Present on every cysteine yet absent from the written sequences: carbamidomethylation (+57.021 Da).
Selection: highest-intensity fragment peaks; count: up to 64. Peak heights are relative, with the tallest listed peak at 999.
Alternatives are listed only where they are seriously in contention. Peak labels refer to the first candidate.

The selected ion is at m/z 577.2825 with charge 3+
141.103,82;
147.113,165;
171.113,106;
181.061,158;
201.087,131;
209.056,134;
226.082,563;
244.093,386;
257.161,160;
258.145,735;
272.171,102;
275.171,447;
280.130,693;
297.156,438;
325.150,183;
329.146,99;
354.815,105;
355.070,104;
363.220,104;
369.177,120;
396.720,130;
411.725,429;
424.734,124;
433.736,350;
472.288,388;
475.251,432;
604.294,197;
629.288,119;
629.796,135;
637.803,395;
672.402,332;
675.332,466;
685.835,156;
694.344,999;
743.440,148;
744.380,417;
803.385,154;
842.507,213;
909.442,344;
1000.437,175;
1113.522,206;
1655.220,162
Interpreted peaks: y1 (147.113), y2 (275.171), y4 (475.251), y5 (604.294), y6 (675.332), y7 (803.385), y11^2+ (637.803), y12^2+ (694.344), b2 (244.093), y2-18 (257.161), y2-17 (258.145), y11-17^2+ (629.288), y12-17^2+ (685.835), b2-18 (226.082), b3-18 (325.150), b8-18 (909.442), internal AE (201.087), internal AEQ (329.146)
Putative IDs:
#1 ENVLDRAEQAEAEQK (99%)
Modified residues: none | Calculated mass: 1728.8279 Da | Error: -1.3 ppm | Intensity explained: 53% | Bond coverage: 9 of 14 | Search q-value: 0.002 | Protein's organism: Mus musculus | Observed mass: 1728.826 Da | Stretches of unproven order: E1-N2, D5-E8, A12-E13

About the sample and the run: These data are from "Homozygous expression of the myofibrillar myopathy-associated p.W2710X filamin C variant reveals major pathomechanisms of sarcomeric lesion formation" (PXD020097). The sample material stems from Mus musculus. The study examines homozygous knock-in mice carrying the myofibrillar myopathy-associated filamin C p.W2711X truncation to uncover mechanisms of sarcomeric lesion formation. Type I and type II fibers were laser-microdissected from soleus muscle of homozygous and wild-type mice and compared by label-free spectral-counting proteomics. Experimental condition: material: soleus muscle fiber sarcoplasm, laser-microdissected; extract: tryptic digest. Proteins were digested with trypsin. Instrument of acquisition: Q Exactive.